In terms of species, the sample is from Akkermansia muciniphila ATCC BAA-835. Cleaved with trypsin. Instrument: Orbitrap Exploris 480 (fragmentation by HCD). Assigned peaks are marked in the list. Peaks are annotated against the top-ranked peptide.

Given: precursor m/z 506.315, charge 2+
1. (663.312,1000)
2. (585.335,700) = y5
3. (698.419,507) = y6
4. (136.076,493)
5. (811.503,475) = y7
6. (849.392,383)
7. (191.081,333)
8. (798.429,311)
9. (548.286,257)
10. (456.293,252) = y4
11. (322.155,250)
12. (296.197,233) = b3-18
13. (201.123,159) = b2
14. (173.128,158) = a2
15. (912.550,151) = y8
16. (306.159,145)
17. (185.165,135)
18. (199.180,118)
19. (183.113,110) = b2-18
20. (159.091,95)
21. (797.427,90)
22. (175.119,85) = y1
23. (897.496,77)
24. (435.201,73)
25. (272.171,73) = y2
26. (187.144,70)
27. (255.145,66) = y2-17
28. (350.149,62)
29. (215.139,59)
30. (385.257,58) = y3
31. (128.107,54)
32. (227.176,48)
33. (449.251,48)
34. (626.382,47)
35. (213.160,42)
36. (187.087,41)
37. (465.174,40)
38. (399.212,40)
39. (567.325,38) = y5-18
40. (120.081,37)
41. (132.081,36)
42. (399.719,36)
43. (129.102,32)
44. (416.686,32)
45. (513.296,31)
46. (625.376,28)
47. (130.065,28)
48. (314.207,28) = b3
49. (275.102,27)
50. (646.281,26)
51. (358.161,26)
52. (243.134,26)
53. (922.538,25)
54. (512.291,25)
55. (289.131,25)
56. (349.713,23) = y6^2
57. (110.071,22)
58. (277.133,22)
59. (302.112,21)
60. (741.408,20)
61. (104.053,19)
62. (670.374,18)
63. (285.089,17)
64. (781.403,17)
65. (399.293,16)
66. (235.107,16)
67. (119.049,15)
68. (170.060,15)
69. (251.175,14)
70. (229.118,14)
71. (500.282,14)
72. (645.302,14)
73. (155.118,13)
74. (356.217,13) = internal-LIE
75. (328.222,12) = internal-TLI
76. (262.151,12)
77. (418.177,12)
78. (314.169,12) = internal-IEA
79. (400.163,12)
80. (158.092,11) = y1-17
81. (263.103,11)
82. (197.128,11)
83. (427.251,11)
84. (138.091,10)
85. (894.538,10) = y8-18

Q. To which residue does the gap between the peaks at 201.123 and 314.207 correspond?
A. Gap 113.084: leucine or isoleucine (L/I), residue mass 113.084.

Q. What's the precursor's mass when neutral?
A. It comes to 1010.615 Da, via (m/z − 1.00728) × 2.

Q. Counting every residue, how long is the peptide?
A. 9 amino acid residues.

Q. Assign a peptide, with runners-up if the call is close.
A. VTLIEALPR
Confidence in the match: 99%
Looks chimeric with: YWDIEMR [z=2] - y2 306.159, b2 350.149, y3 435.201, b3 465.174, y4 548.286, y5 663.312, y6 849.392